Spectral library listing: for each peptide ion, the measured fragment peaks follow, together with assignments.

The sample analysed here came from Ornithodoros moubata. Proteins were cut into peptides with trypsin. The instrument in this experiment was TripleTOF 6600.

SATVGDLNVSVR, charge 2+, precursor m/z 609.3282
```text
110.067(4)
120.082(4)
131.083(7) (a2)
136.074(5)
159.079(14) (b2)
173.130(10) (internal-TV-CO)
175.118(7) (y1)
201.124(11) (internal-TV)
202.112(4)
215.119(7)
242.111(9) (b3-H2O)
260.126(13) (b3)
299.135(4)
313.187(5)
327.145(4)
331.196(6) (a4)
341.185(10) (b4-H2O)
359.190(4) (b4)
361.221(7) (y3)
385.711(4)
459.237(9)
460.301(7)
497.267(4)
507.234(4)
574.316(20)
664.352(4)
670.289(5)
687.412(15) (y6)
716.338(3)
724.377(4)
747.357(3)
802.449(8) (y7)
815.365(3)
827.382(1)
859.460(100) (y8)
882.501(2)
958.531(26) (y9)
961.455(2)
974.524(3)
1013.461(2)
1014.507(2)
1025.488(2)
1026.375(2)
1041.576(7) (y10-H2O)
1043.545(2) (b11)
1059.574(13) (y10)
1062.533(2)
1071.429(2)
1104.423(1)
1104.525(1)
1126.427(2)
1149.021(2)
1213.484(2)
```
Chance of being right: 99%